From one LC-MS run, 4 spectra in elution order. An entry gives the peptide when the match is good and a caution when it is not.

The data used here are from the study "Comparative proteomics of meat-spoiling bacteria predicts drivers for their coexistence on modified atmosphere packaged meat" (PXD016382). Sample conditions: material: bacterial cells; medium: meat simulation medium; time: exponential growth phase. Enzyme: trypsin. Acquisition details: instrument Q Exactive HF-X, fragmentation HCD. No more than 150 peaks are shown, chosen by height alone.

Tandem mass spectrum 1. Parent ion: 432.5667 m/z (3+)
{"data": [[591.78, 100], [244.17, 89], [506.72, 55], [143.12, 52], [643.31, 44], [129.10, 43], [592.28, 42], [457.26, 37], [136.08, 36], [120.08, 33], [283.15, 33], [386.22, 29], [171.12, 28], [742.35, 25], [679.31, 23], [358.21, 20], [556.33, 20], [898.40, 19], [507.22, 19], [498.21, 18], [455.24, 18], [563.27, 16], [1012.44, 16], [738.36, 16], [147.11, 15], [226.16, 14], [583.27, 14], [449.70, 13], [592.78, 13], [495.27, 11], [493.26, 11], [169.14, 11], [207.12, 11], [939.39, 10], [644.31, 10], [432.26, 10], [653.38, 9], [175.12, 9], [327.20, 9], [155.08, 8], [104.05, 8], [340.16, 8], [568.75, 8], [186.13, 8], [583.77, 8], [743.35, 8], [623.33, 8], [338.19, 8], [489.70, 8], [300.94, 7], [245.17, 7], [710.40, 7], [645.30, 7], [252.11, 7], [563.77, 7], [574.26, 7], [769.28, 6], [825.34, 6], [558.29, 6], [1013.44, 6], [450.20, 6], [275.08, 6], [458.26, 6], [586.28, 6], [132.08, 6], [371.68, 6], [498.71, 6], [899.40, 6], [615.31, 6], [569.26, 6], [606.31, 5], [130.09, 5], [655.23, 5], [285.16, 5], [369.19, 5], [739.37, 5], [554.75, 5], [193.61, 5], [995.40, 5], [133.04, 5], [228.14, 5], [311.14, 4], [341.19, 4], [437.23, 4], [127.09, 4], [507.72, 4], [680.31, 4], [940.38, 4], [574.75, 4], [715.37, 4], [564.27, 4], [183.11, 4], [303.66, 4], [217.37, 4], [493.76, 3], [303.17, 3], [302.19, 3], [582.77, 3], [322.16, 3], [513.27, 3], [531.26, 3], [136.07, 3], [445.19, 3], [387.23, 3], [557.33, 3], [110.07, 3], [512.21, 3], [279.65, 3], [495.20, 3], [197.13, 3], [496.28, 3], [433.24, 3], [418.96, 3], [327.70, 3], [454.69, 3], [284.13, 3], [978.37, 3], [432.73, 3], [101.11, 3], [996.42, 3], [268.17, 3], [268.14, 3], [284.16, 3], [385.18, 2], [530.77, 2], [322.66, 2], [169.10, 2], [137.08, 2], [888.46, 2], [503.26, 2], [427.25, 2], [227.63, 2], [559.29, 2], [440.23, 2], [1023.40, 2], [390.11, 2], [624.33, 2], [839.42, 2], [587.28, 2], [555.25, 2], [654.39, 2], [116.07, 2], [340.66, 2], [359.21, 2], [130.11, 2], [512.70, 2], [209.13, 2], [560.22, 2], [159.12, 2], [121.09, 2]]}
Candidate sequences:
1. (cam)-RPGSMGPVAPNR [low]
Measured neutral mass: 1294.678 Da
Fragment assignments:
| m/z | ion |
|---|---|
| 175.12 | y1 |
| 386.22 | y3 |
| 193.61 | y3++ |
| 457.26 | y4 |
| 556.33 | y5 |
| 653.38 | y6 |
| 327.20 | y6++ |
| 710.40 | y7 |
| 493.26 | y10++ |
| 455.24 | b4 |
| 586.28 | b5 |
| 643.31 | b6 |
| 322.16 | b6++ |
| 839.42 | b8 |
| 369.19 | y3-NH3 |
| 440.23 | y4-NH3 |
| 437.23 | b4-H2O |
| 427.25 | a4 |
| 558.29 | a5 |
| 615.31 | a6 |
| 104.05 | imm. M |
| 322.66 | b6++ 13C |
| 327.70 | y6++ 13C |
| 387.23 | y3 13C |
| 458.26 | y4 13C |
| 493.76 | y10++ 13C |
| 557.33 | y5 13C |
| 559.29 | a5 13C |
| 644.31 | b6 13C |
| 654.39 | y6 13C |

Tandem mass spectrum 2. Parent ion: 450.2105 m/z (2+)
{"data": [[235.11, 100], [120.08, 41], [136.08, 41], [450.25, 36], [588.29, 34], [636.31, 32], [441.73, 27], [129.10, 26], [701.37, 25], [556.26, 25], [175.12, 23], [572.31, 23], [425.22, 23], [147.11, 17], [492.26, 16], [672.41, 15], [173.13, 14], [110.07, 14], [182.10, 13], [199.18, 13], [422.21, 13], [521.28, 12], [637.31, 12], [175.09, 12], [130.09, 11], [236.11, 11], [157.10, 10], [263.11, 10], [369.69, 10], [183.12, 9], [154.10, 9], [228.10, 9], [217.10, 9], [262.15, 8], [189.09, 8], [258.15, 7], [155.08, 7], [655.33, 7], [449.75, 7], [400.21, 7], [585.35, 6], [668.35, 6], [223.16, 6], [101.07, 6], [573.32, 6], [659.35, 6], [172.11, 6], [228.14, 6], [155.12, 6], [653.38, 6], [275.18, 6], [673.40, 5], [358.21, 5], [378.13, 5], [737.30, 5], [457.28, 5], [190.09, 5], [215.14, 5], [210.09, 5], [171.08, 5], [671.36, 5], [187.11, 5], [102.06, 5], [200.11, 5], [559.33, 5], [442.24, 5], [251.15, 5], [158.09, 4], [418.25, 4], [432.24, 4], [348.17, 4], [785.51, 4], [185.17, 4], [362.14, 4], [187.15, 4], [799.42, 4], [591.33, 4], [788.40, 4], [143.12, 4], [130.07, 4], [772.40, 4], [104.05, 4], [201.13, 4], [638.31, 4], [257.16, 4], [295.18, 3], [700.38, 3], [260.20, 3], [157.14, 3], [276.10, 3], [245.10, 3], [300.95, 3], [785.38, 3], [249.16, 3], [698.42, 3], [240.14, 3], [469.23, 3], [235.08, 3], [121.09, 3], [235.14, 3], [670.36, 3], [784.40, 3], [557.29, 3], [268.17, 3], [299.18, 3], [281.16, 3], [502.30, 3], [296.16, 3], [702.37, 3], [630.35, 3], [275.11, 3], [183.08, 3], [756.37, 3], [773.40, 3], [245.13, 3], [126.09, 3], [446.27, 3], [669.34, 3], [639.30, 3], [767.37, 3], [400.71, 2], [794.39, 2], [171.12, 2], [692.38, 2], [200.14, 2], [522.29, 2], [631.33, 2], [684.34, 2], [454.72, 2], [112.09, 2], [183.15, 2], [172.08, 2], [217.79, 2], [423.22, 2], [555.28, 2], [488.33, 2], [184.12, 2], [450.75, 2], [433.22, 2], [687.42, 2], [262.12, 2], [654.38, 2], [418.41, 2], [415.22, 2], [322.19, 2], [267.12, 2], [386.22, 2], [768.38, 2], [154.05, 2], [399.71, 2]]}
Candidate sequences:
1. DFDVM(ox)QK at M+1 [high]
Matched intensity: 32% | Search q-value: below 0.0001 | Measured neutral mass: 898.406 Da (M+1 peak)
Fragment assignments:
| m/z | ion |
|---|---|
| 147.11 | y1 |
| 275.18 | y2 |
| 422.21 | y3 |
| 521.28 | y4 |
| 636.31 | y5 |
| 263.11 | b2 |
| 378.13 | b3 |
| 129.10 | y1-H2O |
| 130.09 | y1-NH3 |
| 257.16 | y2-H2O |
| 258.15 | y2-NH3 |
| 358.21 | y3-CH4SO |
| 457.28 | y4-CH4SO |
| 572.31 | y5-CH4SO |
| 245.10 | b2-H2O |
| 235.11 | a2 |
| 362.14 | internal DVM(ox) |
| 101.07 | imm. Q |
| 104.05 | imm. M |
| 120.08 | imm. F |
| 121.09 | imm. F 13C |
| 236.11 | a2 13C |
| 423.22 | y3 13C |
| 522.29 | y4 13C |
| 637.31 | y5 13C |

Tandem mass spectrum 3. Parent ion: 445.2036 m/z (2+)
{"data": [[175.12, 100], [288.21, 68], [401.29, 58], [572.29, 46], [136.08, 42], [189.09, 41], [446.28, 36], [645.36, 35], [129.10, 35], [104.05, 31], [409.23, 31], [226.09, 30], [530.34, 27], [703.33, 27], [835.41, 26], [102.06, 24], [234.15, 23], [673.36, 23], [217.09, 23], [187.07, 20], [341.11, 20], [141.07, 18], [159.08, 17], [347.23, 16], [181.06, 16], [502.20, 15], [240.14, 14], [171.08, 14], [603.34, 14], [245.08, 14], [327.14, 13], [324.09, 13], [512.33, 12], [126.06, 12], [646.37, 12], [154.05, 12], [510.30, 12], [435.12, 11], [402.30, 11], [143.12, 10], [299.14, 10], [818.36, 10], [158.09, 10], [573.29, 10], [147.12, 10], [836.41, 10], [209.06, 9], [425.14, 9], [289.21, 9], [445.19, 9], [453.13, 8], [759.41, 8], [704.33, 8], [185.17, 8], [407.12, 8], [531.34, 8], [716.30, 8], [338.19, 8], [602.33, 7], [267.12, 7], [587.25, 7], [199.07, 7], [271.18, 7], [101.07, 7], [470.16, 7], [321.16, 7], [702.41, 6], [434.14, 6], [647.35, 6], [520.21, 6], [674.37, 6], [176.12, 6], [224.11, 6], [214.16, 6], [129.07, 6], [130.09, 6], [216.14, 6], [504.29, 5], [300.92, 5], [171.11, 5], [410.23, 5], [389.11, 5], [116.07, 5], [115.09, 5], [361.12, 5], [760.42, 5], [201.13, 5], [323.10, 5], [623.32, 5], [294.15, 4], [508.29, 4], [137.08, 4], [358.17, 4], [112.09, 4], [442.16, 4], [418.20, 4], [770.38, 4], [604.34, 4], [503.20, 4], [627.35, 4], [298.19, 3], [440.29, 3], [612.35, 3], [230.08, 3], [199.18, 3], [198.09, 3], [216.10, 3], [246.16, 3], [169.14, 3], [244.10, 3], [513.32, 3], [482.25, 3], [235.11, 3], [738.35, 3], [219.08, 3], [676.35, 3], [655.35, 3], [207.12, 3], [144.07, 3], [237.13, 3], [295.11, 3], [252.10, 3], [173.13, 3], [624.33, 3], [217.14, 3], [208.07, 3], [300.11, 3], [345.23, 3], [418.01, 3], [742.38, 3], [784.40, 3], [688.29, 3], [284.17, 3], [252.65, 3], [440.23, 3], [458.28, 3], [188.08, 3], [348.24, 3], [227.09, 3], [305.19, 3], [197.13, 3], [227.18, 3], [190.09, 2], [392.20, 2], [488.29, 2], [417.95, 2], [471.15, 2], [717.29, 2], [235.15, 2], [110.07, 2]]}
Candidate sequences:
1. AN(deam)MYAYR [high]
Mass error: +14.2 ppm | Matched intensity: 25% | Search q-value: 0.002 | Measured neutral mass: 888.393 Da
Fragment assignments:
| m/z | ion |
|---|---|
| 175.12 | y1 |
| 338.19 | y2 |
| 409.23 | y3 |
| 572.29 | y4 |
| 703.33 | y5 |
| 818.36 | y6 |
| 187.07 | b2 |
| 158.09 | y1-NH3 |
| 321.16 | y2-NH3 |
| 392.20 | y3-NH3 |
| 300.11 | b3-H2O |
| 159.08 | a2 |
| 104.05 | imm. M |
| 112.09 | imm. R-NH3 |
| 136.08 | imm. Y |
| 137.08 | imm. Y 13C |
| 176.12 | y1 13C |
| 188.08 | b2 13C |
| 410.23 | y3 13C |
| 573.29 | y4 13C |
| 704.33 | y5 13C |

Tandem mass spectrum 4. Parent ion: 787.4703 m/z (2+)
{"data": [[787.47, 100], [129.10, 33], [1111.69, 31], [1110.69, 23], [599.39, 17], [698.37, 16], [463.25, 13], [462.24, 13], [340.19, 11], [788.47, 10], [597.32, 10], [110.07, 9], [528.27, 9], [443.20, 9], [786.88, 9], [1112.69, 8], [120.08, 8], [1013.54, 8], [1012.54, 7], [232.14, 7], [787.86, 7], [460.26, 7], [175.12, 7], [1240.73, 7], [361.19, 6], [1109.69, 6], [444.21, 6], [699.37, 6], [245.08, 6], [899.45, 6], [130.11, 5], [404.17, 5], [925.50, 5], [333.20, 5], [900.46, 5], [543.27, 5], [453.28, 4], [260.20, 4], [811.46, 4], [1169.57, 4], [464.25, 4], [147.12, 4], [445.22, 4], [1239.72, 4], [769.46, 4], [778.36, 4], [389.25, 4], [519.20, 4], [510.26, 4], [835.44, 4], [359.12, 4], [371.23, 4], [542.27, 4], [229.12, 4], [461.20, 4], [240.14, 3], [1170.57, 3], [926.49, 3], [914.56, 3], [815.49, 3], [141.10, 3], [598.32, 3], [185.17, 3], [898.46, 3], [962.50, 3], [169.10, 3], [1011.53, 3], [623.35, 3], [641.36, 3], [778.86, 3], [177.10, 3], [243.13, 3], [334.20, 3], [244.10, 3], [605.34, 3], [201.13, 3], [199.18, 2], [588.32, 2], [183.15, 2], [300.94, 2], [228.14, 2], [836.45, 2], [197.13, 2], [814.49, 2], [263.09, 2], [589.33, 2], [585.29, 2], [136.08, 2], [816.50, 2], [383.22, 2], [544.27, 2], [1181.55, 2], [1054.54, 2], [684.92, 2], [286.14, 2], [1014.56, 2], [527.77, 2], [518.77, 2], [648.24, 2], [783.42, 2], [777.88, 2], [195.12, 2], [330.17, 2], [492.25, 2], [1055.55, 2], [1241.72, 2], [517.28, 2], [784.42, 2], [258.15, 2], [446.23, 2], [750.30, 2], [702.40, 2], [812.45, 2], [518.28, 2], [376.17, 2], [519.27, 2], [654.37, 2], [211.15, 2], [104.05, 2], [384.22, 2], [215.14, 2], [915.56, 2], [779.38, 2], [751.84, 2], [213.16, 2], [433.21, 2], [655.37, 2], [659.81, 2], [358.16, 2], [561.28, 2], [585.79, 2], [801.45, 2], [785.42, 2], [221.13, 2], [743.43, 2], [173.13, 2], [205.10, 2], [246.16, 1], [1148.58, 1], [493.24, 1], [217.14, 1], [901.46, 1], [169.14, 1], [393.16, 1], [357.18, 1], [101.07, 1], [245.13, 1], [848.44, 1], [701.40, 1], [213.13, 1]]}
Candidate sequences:
1. GFKEPVVLLAGGLDR at M+3 [medium]
Measured neutral mass: 1572.926 Da (M+3 peak)
Fragment assignments:
| m/z | ion |
|---|---|
| 175.12 | y1 |
| 460.26 | y4 |
| 517.28 | y5 |
| 588.32 | y6 |
| 701.40 | y7 |
| 814.49 | y8 |
| 1109.69 | y11 |
| 205.10 | b2 |
| 333.20 | b3 |
| 462.24 | b4 |
| 542.27 | b5-NH3 |
| 177.10 | a2 |
| 120.08 | imm. F |
| 518.28 | y5 13C |
| 543.27 | b5-NH3 13C |
| 544.27 | b5-NH3 13C2 |
| 589.33 | y6 13C |
| 702.40 | y7 13C |
| 815.49 | y8 13C |
| 816.50 | y8 13C2 |
| 1110.69 | y11 13C |
| 1111.69 | y11 13C2 |
| 1112.69 | y11 13C3 |